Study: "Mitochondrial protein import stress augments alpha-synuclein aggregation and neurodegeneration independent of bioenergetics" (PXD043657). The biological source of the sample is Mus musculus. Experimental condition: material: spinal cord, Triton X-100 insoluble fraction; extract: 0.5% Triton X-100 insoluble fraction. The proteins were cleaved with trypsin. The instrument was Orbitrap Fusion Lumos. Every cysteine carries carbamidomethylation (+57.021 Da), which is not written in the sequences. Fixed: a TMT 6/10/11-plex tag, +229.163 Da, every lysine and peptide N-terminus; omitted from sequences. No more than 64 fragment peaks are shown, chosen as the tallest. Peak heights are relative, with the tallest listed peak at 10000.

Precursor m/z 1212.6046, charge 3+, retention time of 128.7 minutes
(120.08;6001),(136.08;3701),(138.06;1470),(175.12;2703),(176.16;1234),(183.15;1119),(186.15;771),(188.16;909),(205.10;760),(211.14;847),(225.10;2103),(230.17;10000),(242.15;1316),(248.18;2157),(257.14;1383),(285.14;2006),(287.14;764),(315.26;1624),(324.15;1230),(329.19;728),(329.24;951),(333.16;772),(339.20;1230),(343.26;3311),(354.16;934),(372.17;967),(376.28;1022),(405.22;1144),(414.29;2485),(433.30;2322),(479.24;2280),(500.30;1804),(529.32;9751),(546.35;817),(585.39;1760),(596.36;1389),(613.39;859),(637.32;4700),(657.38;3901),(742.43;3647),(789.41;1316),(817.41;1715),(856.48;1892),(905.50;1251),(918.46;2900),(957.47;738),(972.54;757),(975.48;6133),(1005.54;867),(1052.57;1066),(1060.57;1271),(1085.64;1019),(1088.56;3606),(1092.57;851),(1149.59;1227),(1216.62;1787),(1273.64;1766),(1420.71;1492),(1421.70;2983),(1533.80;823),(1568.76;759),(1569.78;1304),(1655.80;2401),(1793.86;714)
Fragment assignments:
230.17 tag ion
529.32 b3
975.48 b7
120.08 Imm-F
657.38 b4
1088.56 b8
343.26 b1
1421.70 y15-CH4SO
918.46 b6
175.12 y1
414.29 b2
1655.80 y17-CH4SO
1216.62 b9
1273.64 b10
817.41 b5
315.26 a1
1420.71 b11
789.41 a5
1060.57 a8
1149.59 y11-CH4SO
372.17 FHS internal
354.16 FHS-H2O internal
1005.54 y9-CH4SO
1092.57 y10-CH4SO
1533.80 b12
333.16 QGF internal
287.14 y2-NH3
957.47 b7-H2O
Candidate sequences:
1. LADQCTGLQGFLVFHSFGGGTGSGFTSLLM[Oxidation]ER [0.90]
Modified residues: oxidation on M30
Formula: C158[13C]4H248N41[15N]O49S2
Precursor error: +4.6 ppm
Cleavages seen: 13 of 31
Measured neutral mass: 3634.792 Da